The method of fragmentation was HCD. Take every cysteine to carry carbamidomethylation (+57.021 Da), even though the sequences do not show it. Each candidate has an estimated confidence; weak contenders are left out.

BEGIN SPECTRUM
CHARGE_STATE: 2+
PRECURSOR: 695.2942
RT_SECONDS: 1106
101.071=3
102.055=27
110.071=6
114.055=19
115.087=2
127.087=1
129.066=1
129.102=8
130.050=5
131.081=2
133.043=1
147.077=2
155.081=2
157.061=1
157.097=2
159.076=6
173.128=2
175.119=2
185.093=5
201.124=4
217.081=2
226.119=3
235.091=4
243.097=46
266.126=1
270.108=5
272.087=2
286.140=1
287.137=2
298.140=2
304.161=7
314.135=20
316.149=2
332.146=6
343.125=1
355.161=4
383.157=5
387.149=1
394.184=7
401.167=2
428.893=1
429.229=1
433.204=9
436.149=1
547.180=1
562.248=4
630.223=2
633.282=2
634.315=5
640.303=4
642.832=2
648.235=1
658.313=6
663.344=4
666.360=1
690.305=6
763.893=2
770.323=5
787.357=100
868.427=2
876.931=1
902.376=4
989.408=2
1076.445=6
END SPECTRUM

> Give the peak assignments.
y2: 304.161
y3: 433.204
y4: 562.248
y5: 633.282
y6: 690.305
y7: 787.357
y7^2+: 394.184
y8: 902.376
y9: 989.408
y10: 1076.445
b1: 114.055
b2: 243.097
b3: 314.135
b4: 401.167
y1-H2O: 130.050
y2-NH3: 287.137
y7-NH3: 770.323
b4-H2O: 383.157
a3: 286.140
int GA-CO: 101.071
int PG-CO: 127.087
int GA: 129.066
int AS-CO: 131.081
int PG: 155.081
int AS: 159.076
int PGA: 226.119
int DPG: 270.108
int PGAE: 355.161
int SSDP: 387.149
int PGAEER: 640.303
immonium E: 102.055

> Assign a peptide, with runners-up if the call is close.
{"[Acetyl]-AEASSDPGAEERE": "confident, 99%"}